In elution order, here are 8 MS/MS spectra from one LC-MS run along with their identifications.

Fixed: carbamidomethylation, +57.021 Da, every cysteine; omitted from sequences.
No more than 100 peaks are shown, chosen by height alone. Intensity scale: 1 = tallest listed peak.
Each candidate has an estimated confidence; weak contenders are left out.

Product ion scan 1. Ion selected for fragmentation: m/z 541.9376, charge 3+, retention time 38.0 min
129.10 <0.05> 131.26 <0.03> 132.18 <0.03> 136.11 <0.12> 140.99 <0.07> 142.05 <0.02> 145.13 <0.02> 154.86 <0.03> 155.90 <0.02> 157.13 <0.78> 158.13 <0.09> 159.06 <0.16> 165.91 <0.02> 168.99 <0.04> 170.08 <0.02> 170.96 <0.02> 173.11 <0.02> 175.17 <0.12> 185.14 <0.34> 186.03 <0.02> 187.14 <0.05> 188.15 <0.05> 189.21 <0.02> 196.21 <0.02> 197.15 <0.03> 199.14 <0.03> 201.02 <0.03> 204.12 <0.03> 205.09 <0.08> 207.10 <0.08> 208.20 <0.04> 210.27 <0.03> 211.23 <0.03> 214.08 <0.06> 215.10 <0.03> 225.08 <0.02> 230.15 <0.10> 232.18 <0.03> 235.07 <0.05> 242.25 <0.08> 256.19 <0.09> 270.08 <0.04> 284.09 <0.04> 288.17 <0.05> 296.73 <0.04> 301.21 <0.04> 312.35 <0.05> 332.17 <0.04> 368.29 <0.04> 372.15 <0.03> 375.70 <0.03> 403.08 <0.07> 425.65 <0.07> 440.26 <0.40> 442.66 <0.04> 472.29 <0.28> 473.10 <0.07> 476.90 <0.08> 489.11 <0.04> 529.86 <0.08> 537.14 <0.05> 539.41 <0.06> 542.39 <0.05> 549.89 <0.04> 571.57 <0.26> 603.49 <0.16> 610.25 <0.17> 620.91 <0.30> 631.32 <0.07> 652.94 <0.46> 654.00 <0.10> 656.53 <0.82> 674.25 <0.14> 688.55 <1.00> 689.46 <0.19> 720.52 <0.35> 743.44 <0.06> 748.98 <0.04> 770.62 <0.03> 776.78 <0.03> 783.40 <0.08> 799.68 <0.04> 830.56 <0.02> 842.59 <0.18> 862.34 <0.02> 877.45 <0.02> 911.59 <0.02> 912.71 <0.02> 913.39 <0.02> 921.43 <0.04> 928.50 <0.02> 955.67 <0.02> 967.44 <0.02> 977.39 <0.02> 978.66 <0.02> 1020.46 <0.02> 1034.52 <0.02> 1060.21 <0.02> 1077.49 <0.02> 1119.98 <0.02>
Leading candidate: ALAYM(+15.99)DLRPGTPM(+15.99)R (98%)
Annotation:
imm. Y	136.11
a2 or y1-H2O	157.13
y1	175.17
b2	185.14
b3	256.19
y8++	472.29
y9++	529.86
y10++ or b11++	603.49
y6	674.25
y12++	720.52
y7	830.56

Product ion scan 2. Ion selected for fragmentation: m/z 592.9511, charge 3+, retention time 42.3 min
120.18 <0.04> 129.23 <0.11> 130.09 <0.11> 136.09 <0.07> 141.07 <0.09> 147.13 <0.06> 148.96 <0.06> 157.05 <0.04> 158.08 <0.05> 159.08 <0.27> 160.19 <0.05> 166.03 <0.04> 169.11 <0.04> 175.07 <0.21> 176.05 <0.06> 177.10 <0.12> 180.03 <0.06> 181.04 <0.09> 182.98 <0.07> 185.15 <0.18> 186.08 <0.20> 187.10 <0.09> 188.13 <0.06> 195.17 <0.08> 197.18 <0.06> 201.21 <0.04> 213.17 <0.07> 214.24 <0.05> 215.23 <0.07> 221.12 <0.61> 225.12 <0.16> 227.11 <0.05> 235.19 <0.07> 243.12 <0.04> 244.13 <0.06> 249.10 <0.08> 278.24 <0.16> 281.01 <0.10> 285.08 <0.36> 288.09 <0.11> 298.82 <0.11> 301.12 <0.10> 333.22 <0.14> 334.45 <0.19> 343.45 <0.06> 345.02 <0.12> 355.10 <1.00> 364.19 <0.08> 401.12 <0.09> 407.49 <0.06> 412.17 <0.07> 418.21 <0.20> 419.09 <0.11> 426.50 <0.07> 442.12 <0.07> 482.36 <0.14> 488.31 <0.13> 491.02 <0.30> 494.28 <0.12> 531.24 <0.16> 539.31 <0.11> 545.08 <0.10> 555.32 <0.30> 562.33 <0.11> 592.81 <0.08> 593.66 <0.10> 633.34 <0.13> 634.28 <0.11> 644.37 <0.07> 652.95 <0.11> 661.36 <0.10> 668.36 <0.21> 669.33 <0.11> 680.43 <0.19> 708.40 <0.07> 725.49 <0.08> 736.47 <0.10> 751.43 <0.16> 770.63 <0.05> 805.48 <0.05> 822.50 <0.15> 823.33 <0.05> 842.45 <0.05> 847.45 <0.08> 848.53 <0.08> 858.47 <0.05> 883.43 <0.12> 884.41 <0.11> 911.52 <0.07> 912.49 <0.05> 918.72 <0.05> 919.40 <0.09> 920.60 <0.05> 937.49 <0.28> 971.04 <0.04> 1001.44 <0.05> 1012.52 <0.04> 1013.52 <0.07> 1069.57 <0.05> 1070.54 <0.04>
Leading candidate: APHSPM(+15.99)AGTGWLHGWR (99%)
Annotation:
a2	141.07
y1-NH3	158.08
imm. W	159.08
b2	169.11
y1	175.07
a3 or y4++	278.24
b3-H2O	288.09
b7++	355.10
y3-NH3	401.12
y3	418.21
y4 or b11++	555.32
y11++	644.37
y5	668.36
y5 isotope	669.33
b13++	680.43
b7	708.40
y13++	736.47
y7	911.52
y7 isotope	912.49
y8	1012.52
y9	1069.57

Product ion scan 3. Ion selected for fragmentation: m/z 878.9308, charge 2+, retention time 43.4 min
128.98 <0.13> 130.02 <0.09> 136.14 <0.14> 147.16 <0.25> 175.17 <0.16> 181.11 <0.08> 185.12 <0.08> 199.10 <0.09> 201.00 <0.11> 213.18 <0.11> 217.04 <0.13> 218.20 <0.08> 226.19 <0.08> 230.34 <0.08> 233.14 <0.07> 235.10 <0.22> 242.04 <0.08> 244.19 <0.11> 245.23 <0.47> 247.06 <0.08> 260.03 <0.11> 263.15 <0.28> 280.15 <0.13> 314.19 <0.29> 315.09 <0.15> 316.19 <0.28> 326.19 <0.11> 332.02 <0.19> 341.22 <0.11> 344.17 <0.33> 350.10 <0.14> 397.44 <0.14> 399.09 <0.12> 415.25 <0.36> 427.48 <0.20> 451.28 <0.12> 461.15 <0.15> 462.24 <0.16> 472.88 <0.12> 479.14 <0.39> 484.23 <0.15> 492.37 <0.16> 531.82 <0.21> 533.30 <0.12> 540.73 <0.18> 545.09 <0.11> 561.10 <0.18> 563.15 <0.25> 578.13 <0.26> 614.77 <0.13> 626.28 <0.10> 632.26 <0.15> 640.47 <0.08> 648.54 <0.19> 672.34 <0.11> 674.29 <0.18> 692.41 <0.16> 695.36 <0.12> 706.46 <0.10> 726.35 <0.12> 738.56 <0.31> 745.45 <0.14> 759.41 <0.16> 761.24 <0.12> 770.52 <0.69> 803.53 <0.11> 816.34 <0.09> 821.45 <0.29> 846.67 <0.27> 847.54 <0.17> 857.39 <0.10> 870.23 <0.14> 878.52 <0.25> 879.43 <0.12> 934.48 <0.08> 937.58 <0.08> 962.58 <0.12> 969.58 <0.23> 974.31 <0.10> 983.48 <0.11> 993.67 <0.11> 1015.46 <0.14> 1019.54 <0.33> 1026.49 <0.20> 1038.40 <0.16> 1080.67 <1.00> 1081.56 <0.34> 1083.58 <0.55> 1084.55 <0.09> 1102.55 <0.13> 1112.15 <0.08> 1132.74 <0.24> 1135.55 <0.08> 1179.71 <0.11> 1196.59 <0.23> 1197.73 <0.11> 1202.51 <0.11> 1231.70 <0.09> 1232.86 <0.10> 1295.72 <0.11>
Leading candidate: GCPM(+15.99)VLGGPLSHVM(+15.99)AAK (99%)
Annotation:
y1	147.16
b4	462.24
a5 or y11-H2O++	533.30
b5	561.10
y13++	648.54
y6	672.34
b6	674.29
y7	759.41
y15++ or b15++	770.52
p-H2O++	870.23
y9	969.58
y10	1026.49
y11	1083.58
y11 isotope	1084.55
y12	1196.59
y12 isotope	1197.73
y13	1295.72

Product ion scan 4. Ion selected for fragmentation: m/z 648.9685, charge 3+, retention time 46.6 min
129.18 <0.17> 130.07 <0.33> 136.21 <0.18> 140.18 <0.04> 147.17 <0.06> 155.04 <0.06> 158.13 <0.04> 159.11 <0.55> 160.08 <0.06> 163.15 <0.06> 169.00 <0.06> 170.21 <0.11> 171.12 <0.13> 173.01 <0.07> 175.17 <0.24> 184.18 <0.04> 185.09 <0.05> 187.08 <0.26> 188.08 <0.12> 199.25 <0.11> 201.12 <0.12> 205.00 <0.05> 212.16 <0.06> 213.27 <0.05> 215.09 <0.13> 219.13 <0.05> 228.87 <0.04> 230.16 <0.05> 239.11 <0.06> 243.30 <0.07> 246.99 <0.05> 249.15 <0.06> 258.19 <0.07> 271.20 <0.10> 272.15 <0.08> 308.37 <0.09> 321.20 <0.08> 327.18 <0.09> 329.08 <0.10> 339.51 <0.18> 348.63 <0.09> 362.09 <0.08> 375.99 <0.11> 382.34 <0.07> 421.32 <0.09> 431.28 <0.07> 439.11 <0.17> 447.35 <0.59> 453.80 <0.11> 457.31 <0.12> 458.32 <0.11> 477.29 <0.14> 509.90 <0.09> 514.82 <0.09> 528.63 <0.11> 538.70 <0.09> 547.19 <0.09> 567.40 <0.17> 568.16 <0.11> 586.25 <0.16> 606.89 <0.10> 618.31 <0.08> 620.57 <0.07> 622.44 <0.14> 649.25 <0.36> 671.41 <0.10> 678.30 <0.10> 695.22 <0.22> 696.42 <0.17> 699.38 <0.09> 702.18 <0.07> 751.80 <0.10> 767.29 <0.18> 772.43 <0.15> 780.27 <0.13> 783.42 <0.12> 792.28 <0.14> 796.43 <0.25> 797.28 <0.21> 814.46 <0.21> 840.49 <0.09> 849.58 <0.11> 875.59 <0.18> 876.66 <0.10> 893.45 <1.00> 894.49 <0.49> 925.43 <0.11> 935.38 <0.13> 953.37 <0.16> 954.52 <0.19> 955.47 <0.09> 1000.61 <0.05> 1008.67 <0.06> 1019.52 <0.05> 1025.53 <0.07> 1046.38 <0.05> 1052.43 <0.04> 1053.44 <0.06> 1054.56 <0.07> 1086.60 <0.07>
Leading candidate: KYDCEAWVPTQQTYR (99%)
Annotation:
imm. Y	136.21
y1-NH3	158.13
imm. W	159.11
y1	175.17
y2-NH3	321.20
b5++ or y5++	348.63
y3-H2O	421.32
y3	439.11
y7++	447.35
b7++	477.29
y4	567.40
b5-H2O or y5-NH3	678.30
y5	695.22
b6	767.29
y6	796.43
y7	893.45
y7 isotope	894.49
b7	953.37
b8	1052.43

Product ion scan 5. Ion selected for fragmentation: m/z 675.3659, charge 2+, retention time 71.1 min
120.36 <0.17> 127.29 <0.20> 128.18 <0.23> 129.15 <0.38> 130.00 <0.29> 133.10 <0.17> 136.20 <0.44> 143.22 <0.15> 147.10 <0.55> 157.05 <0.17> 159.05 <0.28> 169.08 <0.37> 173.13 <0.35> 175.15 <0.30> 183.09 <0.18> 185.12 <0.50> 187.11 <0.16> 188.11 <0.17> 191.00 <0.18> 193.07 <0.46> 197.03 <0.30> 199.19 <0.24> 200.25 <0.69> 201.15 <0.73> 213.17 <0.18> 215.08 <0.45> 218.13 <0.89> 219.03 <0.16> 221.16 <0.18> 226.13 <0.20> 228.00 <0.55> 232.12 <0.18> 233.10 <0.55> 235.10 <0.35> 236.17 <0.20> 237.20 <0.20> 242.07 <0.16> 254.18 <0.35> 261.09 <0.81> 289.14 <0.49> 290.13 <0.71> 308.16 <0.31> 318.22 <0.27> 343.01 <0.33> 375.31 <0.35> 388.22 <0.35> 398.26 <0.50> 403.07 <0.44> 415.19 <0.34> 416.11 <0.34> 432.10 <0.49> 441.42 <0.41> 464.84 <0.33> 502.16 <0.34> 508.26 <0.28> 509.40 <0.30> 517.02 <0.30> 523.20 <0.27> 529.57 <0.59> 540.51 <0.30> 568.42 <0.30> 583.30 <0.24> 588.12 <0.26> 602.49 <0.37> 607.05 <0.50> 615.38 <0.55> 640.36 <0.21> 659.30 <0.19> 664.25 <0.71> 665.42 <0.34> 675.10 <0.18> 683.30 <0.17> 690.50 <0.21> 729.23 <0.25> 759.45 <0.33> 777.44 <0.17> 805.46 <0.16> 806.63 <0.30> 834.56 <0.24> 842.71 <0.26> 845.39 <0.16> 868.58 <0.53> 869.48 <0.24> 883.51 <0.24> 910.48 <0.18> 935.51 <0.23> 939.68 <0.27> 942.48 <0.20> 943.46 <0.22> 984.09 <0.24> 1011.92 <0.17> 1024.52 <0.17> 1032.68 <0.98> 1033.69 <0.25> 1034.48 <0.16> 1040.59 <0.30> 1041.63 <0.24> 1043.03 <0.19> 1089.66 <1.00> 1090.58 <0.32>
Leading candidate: M(+15.99)LGPTGIGVLYGR (99%)
Annotation:
imm. Y	136.20
y1-H2O	157.05
y1	175.15
y2	232.12
a2	233.10
b2	261.09
a3	290.13
b3	318.22
b4	415.19
y4	508.26
y10++	517.02
y6	664.25
y6 isotope	665.42
y7	777.44
y8	834.56
y9	935.51
y10	1032.68
y10 isotope	1033.69
y11	1089.66
y11 isotope	1090.58

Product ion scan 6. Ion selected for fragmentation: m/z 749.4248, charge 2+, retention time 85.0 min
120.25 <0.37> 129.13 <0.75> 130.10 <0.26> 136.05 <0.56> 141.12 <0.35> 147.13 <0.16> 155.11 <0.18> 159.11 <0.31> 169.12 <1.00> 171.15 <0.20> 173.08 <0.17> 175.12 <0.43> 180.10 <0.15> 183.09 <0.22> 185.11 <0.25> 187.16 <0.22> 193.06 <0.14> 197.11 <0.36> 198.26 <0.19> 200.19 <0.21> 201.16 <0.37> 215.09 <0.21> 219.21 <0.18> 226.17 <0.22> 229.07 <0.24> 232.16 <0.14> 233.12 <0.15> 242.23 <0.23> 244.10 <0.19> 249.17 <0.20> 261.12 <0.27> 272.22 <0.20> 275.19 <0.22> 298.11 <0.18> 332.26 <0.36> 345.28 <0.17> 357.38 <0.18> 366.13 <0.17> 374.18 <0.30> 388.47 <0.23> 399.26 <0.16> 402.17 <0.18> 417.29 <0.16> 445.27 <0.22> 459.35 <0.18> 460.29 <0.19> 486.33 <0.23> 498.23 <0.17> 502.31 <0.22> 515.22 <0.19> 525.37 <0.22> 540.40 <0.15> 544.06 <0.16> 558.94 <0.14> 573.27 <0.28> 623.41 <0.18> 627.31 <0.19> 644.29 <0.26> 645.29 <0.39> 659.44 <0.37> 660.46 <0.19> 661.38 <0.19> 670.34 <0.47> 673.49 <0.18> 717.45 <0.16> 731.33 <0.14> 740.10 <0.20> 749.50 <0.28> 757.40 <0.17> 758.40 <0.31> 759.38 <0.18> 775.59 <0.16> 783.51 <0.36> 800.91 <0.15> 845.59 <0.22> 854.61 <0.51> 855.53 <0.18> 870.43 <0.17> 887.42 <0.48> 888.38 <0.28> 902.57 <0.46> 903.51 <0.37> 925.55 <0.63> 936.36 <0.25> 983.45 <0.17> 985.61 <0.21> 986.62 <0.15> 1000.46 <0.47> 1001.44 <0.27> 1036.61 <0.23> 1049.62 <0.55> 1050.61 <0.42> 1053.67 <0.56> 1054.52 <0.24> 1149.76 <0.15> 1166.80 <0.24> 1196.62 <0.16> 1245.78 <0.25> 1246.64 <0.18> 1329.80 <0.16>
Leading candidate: APYLQAALGPLVER (99%)
Annotation:
imm. Y	136.05
a2	141.12
b2	169.12
y1	175.12
b3	332.26
a4	417.29
b4	445.27
b5	573.27
b6-NH3	627.31
b6	644.29
y6	670.34
y7	783.51
y8	854.61
y8 isotope	855.53
y9	925.55
y10-NH3	1036.61
y10	1053.67
y10 isotope	1054.52
y11	1166.80
y12	1329.80

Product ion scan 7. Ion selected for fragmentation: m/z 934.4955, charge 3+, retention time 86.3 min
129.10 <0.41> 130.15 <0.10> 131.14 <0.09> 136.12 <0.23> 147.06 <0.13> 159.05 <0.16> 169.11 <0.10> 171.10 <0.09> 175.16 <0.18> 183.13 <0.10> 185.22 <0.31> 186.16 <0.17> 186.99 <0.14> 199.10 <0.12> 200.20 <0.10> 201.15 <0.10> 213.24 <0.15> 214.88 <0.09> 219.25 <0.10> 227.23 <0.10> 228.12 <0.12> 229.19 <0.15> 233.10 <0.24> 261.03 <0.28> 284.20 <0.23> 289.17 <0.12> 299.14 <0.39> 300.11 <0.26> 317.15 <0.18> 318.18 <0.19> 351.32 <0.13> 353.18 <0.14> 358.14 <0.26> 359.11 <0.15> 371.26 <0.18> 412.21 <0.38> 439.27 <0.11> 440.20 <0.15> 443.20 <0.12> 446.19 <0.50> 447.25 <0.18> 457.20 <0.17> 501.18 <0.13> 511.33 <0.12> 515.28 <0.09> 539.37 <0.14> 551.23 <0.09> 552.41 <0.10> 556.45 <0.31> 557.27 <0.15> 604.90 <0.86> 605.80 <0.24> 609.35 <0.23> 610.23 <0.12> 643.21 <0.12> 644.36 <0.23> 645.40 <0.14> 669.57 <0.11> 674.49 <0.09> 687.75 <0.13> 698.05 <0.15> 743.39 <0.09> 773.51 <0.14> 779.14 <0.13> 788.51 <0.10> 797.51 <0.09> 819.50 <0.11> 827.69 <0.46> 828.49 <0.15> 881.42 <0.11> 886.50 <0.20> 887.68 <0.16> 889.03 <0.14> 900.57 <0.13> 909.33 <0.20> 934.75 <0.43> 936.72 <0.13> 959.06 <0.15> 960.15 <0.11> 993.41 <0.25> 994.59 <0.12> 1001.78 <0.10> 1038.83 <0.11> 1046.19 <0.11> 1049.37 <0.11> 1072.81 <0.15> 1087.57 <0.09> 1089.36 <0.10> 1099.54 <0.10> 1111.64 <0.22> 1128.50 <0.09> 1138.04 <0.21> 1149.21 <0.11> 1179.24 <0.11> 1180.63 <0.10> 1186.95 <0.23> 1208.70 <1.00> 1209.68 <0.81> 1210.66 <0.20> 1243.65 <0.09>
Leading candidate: ASGTIVEEVVYPYGKPPQIESPLTAR (99%)
Annotation:
imm. Y	136.12
b2	159.05
y1	175.16
y2-H2O	228.12
y2-NH3	229.19
b4-H2O	299.14
b4	317.15
b5-H2O	412.21
b6-H2O	511.33
y5-H2O	539.37
y10++	556.45
y11++	604.90
y6	644.36
y7	773.51
y14++	779.14
b15++	797.51
y15++	827.69
y8 or b9	886.50
y16++	909.33
y19++	1072.81
y10	1111.64
y21++	1186.95
y11	1208.70
y11 isotope	1209.68

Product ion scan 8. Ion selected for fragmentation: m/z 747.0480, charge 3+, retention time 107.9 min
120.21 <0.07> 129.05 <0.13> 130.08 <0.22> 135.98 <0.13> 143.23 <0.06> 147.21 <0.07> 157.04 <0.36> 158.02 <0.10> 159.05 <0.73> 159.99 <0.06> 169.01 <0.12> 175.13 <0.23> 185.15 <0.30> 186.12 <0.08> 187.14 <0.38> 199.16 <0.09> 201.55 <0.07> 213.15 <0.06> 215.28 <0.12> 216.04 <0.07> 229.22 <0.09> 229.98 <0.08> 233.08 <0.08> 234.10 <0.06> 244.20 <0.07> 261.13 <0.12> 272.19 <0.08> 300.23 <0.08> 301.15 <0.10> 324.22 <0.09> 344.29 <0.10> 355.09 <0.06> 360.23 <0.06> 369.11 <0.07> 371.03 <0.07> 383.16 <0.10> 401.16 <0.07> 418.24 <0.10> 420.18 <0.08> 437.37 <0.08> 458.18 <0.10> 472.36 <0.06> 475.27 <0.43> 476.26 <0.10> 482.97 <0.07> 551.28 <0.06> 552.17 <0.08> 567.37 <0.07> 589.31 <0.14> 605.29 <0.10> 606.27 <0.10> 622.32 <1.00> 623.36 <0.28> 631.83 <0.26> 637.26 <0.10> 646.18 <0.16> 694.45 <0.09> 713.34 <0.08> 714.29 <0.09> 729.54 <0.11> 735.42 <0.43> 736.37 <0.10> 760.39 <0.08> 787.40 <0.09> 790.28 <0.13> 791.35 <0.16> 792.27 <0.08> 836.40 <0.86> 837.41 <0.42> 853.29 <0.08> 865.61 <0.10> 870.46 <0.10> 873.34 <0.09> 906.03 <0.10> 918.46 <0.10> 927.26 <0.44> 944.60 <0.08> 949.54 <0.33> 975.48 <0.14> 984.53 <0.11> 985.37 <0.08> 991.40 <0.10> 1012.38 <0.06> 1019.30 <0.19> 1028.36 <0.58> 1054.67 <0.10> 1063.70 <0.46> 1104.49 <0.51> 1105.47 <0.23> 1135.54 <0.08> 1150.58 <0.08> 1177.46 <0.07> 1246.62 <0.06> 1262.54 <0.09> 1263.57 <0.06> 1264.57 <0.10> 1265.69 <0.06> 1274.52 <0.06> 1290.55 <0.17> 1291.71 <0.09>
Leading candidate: LASDLGRFDEWLTIFGGWR (99%)
Annotation:
imm. F	120.21
y1-H2O or a2	157.04
imm. W	159.05
y1	175.13
b2	185.15
a3	244.20
b3	272.19
b4-H2O	369.11
y3-NH3	401.16
y3	418.24
a5	472.36
y4	475.27
y4 isotope	476.26
y5-NH3	605.29
y5	622.32
y5 isotope	623.36
b7	713.34
y6	735.42
y6 isotope	736.37
y7	836.40
y7 isotope	837.41
y14++	870.46
y15++	927.26
y8	949.54
b9	975.48
y16++	984.53
y17++	1028.36
y18-H2O++	1054.67
y18++	1063.70
b10	1104.49
b10 isotope	1105.47
y9	1135.54
y10-H2O	1246.62
y10	1264.57
y10 isotope	1265.69
b11	1290.55
b11 isotope	1291.71

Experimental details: Species sampled: Mycolicibacterium smegmatis. Recorded for this sample: material: whole cells; medium: Middlebrook 7H9; time: mid-exponential phase (OD600 0.8); genotype: nagA deletion mutant. Proteins were proteolysed with trypsin. The data come from Orbitrap Fusion. Low-resolution MS/MS; allow 0.5 m/z on fragment masses.